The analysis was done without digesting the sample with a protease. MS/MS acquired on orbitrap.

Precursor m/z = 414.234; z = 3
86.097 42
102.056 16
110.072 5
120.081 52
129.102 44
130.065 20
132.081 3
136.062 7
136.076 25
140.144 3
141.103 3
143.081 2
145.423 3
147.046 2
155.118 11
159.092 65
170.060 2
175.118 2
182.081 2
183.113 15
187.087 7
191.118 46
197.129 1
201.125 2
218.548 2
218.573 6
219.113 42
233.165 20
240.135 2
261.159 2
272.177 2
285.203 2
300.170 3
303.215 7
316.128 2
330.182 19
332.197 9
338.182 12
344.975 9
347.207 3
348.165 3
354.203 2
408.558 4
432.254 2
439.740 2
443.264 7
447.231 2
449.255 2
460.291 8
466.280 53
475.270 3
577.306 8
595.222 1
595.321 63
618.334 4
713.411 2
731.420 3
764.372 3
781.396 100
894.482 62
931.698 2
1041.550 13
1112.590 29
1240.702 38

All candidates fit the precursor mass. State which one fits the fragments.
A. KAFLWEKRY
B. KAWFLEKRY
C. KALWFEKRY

The answer is A.

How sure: 99%
Fragment ions:
182.08,y1 +Y
338.18,y2 +R
466.28,y3 +K
595.32,y4 +E
781.40,y5 +W
894.48,y6 +L
1041.55,y7 +F
1112.59,y8 +A
347.21,b3 +KAF
460.29,b4 +L
577.31,y4-18
764.37,y5-17
183.11,b2-17
330.18,b3-17
443.26,b4-17
408.56,prec-17^3+
191.12,internal-AF-28
219.11,internal-AF
233.17,internal-FL-28
261.16,internal-FL
272.18,internal-LW-28
285.20,internal-KR
300.17,internal-LW
316.13,internal-WE
332.20,internal-AFL
86.10,L/I immonium
102.06,E immonium
120.08,F immonium
136.08,Y immonium
159.09,W immonium